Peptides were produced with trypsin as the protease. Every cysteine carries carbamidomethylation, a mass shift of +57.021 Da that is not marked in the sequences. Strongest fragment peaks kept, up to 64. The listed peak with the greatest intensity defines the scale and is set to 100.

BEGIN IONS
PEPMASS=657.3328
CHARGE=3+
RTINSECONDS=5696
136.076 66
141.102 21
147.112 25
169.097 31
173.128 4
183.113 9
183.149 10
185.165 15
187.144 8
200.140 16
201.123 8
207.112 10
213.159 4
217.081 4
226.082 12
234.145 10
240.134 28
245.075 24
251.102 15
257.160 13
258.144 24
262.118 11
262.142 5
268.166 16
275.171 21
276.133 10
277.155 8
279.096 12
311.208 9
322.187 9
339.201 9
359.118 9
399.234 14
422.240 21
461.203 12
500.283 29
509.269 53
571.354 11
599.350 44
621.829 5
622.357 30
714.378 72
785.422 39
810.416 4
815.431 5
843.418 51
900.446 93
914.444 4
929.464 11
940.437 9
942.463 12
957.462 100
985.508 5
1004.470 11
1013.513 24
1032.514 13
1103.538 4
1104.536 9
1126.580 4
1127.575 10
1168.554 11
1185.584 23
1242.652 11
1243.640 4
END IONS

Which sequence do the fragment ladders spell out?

The 3+ precursor ion, m/z 657.3328, has neutral mass 1968.977 Da.

y-ion ladder, read starting at the C-terminus, from H2O plus a proton (19.018):
y1 147.112: +128.094 = K
y2 275.171: +128.059 = Q
y3 422.240: +147.069 = F
y4 509.269: +87.029 = S
y5 622.357: +113.088 = L/I
y6 785.422: +163.065 = Y
y7 900.446: +115.024 = D
y9 1127.575: +227.129 = a gap that could be A + R, or L/I + N, or Q + V
Mass difference, last y ion to MH+: 842.41 = an unassigned stretch

b ladder, read from the N-terminal end, beginning with a proton (1.007):
b ion 399.234: +398.227 = an unassigned stretch
b ion 500.283: +101.049 = T
b ion 599.350: +99.067 = V
b ion 714.378: +115.028 = D
b ion 843.418: +129.040 = E
b ion 957.462: +114.044 = N
b ion 1185.584: +228.122 = a gap that could be D + L/I, or E + V

The complement of y 900.446 lies 113.08 from b 957.462: L/I

Combined: {398.227}TVDENLDYLSFQK. These steps give only the mass of each gap. L = Leu or Ile.

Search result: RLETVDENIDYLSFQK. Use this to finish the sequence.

The gap of 398.227 is RLE, calculated 398.228.
Whole peptide: calculated 1968.979 Da, measured 1968.977.

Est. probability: 0.99
Fragment matches:
957.462  b8
900.446  y7
714.378  b6
136.076  immonium Y
509.269  y4
843.418  b7
599.350  b5
785.422  y6
622.357  y5
500.283  b4
147.112  y1
245.075  int(DE)
258.144  y2-NH3
1185.584  b10
422.240  y3
275.171  y2
251.102  int(DY-CO)
399.234  b3
257.160  y2-H2O
279.096  int(DY)
1168.554  b10-NH3
929.464  a8
571.354  a5
276.133  int(FQ)
1127.575  y9
183.113  int(TV-H2O)
359.118  int(DEN)
940.437  b8-NH3
201.123  int(TV)
277.155  int(YL)
815.431  a7
217.081  int(DE-CO)
173.128  int(TV-CO)
Probably mixed in: APAVLGNNEVDEHFELSK (3+, m/z 656.99): b2 169.097, y2 234.145, b3 240.134, b4 339.201, y8 1004.470, y9 1103.538